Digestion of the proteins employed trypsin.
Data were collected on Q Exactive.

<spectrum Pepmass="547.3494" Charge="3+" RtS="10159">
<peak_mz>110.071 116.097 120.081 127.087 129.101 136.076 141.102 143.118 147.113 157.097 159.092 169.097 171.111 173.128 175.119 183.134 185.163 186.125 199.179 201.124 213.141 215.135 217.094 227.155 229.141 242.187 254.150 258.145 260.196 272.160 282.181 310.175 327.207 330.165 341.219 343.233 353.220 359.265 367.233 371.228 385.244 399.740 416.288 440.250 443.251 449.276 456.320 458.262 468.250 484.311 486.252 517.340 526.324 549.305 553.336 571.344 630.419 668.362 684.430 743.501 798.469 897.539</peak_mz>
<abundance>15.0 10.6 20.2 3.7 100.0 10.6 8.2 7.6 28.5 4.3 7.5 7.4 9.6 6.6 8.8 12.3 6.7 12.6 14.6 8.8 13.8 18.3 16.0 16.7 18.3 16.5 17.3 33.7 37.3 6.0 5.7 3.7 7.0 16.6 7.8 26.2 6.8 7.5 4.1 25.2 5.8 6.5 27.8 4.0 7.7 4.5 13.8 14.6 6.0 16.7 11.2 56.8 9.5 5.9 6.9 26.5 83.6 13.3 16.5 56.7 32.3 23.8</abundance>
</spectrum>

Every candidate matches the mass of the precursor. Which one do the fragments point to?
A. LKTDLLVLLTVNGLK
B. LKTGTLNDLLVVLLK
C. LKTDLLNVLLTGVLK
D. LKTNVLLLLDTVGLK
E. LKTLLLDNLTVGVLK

Select C (LKTDLLNVLLTGVLK). b and y ion matches: 7 for A, 4 for B, 16 for C, 7 for D and 7 for E.

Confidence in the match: secure, 99%
Interpreted peaks:
- 147.113: y1
- 260.196: y2
- 359.265: y3
- 416.288: y4
- 517.340: y5
- 630.419: y6
- 743.501: y7
- 242.187: b2
- 343.233: b3
- 458.262: b4
- 571.344: b5
- 684.430: b6
- 798.469: b7
- 399.740: b7^2+
- 897.539: b8
- 449.276: b8^2+
- 129.101: y1-H2O
- 440.250: b4-H2O
- 553.336: b5-H2O
- 157.097: int(GV)
- 254.150: int(LTG-H2O)
- 258.145: int(TGV)
- 272.160: int(LTG)
- 330.165: int(TDL)
- 341.219: int(LLN)
- 371.228: int(LTGV)
- 385.244: int(LLTG)
- 443.251: int(TDLL)